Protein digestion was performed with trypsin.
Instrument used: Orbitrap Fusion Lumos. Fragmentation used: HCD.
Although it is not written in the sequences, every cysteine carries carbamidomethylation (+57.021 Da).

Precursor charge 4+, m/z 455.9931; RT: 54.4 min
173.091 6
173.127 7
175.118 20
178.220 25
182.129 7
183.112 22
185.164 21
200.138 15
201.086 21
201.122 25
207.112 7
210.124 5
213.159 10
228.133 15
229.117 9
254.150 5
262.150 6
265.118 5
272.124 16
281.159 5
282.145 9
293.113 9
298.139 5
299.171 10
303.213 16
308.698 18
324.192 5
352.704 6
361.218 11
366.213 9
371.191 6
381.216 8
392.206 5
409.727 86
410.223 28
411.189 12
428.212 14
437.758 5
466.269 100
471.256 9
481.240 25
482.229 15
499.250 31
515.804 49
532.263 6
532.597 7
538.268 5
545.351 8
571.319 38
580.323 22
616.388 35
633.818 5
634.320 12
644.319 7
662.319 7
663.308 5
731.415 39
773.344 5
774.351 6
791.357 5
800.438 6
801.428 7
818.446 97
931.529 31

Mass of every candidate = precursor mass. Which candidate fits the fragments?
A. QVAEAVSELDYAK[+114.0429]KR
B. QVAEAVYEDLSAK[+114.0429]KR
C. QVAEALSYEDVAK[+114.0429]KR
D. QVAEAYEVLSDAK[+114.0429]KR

It's D: QVAEAYEVLSDAK[+114.0429]KR. Matched ions (b and y): 9 for A, 11 for B, 9 for C and 19 for D.

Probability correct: 98%
Assignments:
y7^2+ 466.269
y6 818.446
y6^2+ 409.727
y8^2+ 515.804
y5 731.415
y9-18^2+ 571.319
y4 616.388
b5 499.250
y7 931.529
b5-18 481.240
internal LS 201.122
y9^2+ 580.323
internal LS-18 183.112
internal AE 201.086
internal VL-28 185.164
y1 175.118
y4^2+ 308.698
internal AEA 272.124
y2 303.213
a2 200.138
b5-17 482.229
b2 228.133
b4 428.212
a6 634.320
b4-17 411.189
internal VL 213.159
b3 299.171
y5^2+ 366.213
internal YE 293.113
b3-17 282.145
a5 471.256
internal EV 229.117
y3 545.351
b6 662.319
internal LS-28 173.127
internal VAEA 371.191
y6-18 800.438
internal AE-28 173.091
internal YE-28 265.118
b7-18 773.344
b2-18 210.124
b3-18 281.159
b7 791.357